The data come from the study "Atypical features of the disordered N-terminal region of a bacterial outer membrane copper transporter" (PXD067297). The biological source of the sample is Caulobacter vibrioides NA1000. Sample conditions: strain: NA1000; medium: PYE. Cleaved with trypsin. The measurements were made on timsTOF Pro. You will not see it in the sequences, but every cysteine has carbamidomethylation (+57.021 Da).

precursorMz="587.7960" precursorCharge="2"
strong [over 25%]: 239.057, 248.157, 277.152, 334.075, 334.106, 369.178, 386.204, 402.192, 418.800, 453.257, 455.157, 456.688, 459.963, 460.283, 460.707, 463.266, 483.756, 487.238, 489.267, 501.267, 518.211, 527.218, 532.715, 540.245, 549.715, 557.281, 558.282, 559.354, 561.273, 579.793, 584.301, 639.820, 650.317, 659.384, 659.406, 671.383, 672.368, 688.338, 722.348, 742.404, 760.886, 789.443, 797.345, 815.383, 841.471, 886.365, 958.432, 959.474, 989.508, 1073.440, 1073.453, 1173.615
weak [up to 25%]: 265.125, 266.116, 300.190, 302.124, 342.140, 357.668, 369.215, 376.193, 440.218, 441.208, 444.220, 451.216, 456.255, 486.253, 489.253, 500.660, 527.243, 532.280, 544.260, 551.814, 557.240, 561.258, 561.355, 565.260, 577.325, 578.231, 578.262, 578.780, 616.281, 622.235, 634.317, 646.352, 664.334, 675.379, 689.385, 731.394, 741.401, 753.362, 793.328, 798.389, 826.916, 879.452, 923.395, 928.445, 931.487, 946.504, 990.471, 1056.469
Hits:
1) DAM(+15.99)VALGADPAK (probable)
Mods: oxidation on M3
Molecular formula: C49H83N13O18S
Precursor error: +6.4 ppm
Bonds covered: 5 of 11
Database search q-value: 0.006
Protein: Aconitate hydratase (acnA, A0A0H3CE29)
Location: 107-118
Residues the ladder does not order: D1-M3, A8-K12
Interpreted peaks: 334.106 is b3, 369.178 is b4-CH4SO, 486.253 is y10-NH3 2+, 501.267 is y5, 558.282 is y6, 578.780 is p-H2O 2+, 671.383 is y7, 742.404 is y8, 841.471 is y9